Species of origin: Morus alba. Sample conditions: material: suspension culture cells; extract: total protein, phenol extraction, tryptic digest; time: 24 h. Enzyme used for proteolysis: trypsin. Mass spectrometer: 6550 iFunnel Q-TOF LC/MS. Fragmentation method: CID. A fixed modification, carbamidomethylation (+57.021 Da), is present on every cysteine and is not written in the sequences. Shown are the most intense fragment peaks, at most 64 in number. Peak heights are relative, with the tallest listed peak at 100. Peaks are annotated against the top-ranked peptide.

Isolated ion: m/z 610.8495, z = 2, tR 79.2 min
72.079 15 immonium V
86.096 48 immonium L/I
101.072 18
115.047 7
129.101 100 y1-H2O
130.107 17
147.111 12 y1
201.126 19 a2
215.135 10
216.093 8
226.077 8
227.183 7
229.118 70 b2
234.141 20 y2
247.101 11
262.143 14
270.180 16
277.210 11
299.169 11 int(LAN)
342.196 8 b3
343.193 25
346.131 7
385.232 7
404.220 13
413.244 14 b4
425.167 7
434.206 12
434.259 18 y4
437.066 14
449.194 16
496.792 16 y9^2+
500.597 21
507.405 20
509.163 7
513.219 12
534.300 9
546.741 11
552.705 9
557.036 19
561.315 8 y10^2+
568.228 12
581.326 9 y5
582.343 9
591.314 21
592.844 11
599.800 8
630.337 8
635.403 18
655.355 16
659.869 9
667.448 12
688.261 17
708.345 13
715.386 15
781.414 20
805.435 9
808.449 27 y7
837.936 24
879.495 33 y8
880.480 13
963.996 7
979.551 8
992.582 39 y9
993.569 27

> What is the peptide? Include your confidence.
VELANLFSLSK [0.99]

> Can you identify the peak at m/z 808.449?
Identity of m/z 808.449: y7 - the last 7 residues (NLFSLSK), charge 1+.

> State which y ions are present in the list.
y1, y2, y4, y5, y7, y8, y9 and y10.

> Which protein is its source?
Aspartic proteinase nepenthesin-1 (L484_019203, W9QQY3, Morus notabilis), residues 163 to 173.

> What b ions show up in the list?
b2, b3 and b4.